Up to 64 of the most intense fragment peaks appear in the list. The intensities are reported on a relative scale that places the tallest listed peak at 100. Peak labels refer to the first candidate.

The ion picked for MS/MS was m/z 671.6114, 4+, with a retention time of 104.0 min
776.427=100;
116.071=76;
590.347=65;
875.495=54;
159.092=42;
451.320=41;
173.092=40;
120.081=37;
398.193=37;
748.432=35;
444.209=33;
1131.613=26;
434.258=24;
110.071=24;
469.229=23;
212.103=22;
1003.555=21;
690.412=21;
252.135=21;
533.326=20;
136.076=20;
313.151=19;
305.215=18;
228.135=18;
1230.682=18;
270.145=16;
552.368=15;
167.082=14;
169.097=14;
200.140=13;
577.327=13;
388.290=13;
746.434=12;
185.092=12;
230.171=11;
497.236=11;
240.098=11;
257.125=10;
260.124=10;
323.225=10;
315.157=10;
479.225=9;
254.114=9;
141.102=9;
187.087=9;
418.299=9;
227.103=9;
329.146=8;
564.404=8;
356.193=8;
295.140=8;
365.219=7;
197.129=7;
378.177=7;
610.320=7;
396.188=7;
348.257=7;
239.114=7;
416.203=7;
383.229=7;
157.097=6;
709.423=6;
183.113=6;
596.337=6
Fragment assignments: 116.071 = y1; 141.102 = internal PA-CO; 157.097 = internal VG; 159.092 = Imm-W; 167.082 = internal PS-H2O; 169.097 = internal PA; 173.092 = y2; 185.092 = internal PS; 197.129 = internal VP; 200.140 = internal VQ-CO; 212.103 = internal PN; 228.135 = internal VQ; 252.135 = internal PAT-H2O; 257.125 = internal QQ; 260.124 = y3; 270.145 = internal PAT; 295.140 = internal PNT-H2O; 305.215 = intact tag; 313.151 = internal PNT; 329.146 = y4-H2O; 356.193 = internal VQQ; 383.229 = internal TLPA; 434.258 = b1; 444.209 = y5; 533.326 = b2; 590.347 = b3; 748.432 = a4; 776.427 = b4; 875.495 = b5; 1003.555 = b6; 1131.613 = b7; 1230.682 = b8
Match: (+304.21)-EVGWVQQVPNTTTLPATLPSSGP (0.99)
PTMs: a TMTpro tag on the N-terminus
Chemical formula: C114[13C]7H192N28[15N]2O38
Calculated mass: 2682.4189 Da
Mass error: -0.9 ppm
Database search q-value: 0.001
Source protein: Cytoglobin (Cygb, Q921A4)
Taxon: Rattus norvegicus
Residues the ladder does not order: P9-L18, P19-S20

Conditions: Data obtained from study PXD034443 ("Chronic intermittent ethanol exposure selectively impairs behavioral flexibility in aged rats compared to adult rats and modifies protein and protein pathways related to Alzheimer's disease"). organism=Rattus norvegicus. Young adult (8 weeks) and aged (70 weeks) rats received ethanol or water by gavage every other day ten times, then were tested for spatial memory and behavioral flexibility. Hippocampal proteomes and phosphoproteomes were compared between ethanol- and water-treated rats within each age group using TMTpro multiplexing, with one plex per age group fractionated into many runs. The proteins had been digested by trypsin. These spectra were measured on Q Exactive HF.